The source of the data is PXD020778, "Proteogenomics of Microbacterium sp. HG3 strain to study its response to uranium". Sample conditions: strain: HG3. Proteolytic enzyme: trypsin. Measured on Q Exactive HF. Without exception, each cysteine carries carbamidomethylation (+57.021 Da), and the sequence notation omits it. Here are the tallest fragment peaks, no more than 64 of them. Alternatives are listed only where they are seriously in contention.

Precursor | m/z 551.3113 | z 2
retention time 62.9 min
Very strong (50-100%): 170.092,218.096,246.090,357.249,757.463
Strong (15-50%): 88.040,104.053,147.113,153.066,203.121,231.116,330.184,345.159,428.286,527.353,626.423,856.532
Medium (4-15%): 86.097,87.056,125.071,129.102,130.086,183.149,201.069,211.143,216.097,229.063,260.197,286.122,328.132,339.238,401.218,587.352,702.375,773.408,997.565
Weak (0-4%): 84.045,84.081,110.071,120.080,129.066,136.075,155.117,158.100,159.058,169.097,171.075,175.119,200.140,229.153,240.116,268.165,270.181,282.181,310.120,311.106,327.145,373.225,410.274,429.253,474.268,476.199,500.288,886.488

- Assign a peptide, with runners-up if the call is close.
  NMVMVVAPLK
Confidence: high

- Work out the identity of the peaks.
  imm. K-NH3 = 84.081, imm. L/I = 86.097, a1 = 87.056, imm. M = 104.053, y1-H2O = 129.102, y1-NH3 = 130.086, y1 = 147.113, int. AP = 169.097, int. PL-CO = 183.149, int. MV-CO = 203.121, int. PL = 211.143, a2 = 218.096, b2-NH3 = 229.063, int. MV = 231.116, b2 = 246.090, y2 = 260.197, int. VAP = 268.165, int. VVA = 270.181, int. APL = 282.181, b3-H2O = 327.145, b3-NH3 = 328.132, int. VMV = 330.184, y3-H2O = 339.238, b3 = 345.159, y3 = 357.249, int. MVVA = 401.218, y4-H2O = 410.274, y4 = 428.286, int. VMVV = 429.253, b4 = 476.199, y5 = 527.353, y6 = 626.423, y7 = 757.463, y8 = 856.532